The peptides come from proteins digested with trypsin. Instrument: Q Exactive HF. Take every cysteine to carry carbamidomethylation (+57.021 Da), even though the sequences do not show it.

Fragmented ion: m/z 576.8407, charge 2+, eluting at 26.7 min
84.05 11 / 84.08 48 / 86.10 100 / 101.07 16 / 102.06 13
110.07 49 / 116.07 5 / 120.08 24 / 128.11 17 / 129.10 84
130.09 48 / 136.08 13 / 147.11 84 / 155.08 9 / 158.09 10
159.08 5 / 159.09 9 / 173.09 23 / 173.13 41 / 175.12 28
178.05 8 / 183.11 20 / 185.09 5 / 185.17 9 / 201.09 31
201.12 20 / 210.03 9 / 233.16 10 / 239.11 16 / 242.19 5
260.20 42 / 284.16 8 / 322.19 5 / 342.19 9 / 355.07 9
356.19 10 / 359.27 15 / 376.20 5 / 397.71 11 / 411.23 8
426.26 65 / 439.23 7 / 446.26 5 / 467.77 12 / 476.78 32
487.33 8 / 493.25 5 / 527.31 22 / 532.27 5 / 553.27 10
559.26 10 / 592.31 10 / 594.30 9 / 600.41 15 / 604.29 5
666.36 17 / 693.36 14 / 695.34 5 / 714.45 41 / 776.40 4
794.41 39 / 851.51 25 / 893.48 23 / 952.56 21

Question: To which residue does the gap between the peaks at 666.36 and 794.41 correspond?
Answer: The peaks are 128.05 apart, matching glutamine (Q) with residue mass 128.06.

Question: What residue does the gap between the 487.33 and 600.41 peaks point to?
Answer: Gap 113.08: leucine or isoleucine (L/I), residue mass 113.08.

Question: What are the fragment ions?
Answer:
ion	m/z
Imm-Q-NH3	84.05
Imm-K-NH3	84.08
Imm-L/I	86.10
Imm-Q	101.07
Imm-H	110.07
y1-H2O	129.10
y1-NH3	130.09
y1	147.11
a2	173.13
b2-H2O	183.11
b2	201.12
int. TH	239.11
y2-H2O	242.19
y2	260.20
b3-H2O	284.16
int. NLQ	356.19
y3	359.27
b7^2+	397.71
a4	411.23
y7^2+	426.26
b4	439.23
y8-H2O^2+	467.77
y8^2+	476.78
y4	487.33
int. HNLQ	493.25
y9^2+	527.31
b5	553.27
y5	600.41
b6	666.36
y6	714.45
b7-H2O	776.40
b7	794.41
y7	851.51
b8	893.48
y8	952.56

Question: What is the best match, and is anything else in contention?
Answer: {"VTTHNLQVLK": 0.99}